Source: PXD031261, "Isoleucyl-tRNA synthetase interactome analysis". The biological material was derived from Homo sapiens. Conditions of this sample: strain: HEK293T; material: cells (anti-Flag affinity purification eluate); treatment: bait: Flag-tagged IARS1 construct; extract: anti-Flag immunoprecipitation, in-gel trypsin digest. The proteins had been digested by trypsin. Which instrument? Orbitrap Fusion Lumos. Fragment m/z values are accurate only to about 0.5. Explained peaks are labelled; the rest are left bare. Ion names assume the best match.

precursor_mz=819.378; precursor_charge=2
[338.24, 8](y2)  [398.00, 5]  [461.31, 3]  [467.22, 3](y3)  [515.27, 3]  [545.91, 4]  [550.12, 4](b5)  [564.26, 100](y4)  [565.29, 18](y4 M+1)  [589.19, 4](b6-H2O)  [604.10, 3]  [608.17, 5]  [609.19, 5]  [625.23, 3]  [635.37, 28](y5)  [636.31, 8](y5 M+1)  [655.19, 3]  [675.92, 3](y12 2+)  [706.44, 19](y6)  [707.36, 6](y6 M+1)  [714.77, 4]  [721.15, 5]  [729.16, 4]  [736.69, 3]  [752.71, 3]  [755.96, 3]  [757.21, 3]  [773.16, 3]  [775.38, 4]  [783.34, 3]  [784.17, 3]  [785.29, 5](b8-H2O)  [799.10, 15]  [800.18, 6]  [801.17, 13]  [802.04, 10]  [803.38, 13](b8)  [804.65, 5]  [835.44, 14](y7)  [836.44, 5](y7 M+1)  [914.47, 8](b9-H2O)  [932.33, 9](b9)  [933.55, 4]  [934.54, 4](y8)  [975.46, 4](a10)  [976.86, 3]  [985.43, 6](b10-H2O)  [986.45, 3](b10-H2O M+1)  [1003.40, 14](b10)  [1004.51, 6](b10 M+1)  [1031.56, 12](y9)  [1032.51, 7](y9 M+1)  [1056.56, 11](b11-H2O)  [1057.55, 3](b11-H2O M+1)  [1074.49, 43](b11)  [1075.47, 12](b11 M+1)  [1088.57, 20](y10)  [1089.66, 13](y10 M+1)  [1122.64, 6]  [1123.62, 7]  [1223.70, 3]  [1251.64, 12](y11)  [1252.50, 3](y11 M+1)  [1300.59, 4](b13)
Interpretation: ASEVM[Dioxidation]GPVEAAPEYR (confidence 90%)
Theoretical neutral mass: 1636.7403 Da
From protein: U4/U6 small nuclear ribonucleoprotein Prp31 (PRPF31, Q8WWY3)
Species: Homo sapiens
Measured neutral mass: 1636.741 Da
Order not shown by the fragments: A1-E3, Y14-R15